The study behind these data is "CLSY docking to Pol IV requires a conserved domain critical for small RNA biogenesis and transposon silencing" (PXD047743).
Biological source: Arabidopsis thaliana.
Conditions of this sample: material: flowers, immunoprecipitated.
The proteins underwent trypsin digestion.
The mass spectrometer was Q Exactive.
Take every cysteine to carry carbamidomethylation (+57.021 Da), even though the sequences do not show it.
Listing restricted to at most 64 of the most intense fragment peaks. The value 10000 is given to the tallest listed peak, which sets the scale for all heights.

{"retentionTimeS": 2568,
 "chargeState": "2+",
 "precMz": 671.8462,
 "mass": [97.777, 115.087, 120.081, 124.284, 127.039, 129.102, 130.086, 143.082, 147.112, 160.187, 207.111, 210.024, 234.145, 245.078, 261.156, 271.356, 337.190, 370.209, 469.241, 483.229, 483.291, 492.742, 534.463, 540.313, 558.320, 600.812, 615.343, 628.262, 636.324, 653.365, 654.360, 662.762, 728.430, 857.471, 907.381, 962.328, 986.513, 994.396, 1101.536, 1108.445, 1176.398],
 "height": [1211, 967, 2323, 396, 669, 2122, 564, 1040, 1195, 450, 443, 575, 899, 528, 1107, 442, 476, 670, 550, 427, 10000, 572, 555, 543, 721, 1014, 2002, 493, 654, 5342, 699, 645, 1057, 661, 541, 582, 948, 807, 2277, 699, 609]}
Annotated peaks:
147.112	y1
558.320	y5
615.343	y6
728.430	y7
857.471	y8
986.513	y9
1101.536	y10
600.812	y11²⁺
636.324	y12²⁺
143.082	b2
129.102	y1-H2O
130.086	y1-NH3
540.313	y5-H2O
115.087	a2
Sequences that fit:
1. AAVDEELGPDAKK | almost certain
PTMs: none
Formula: C57H95N15O22
Bond coverage: 9 of 12
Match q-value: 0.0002
Precursor neutral mass: 1341.678 Da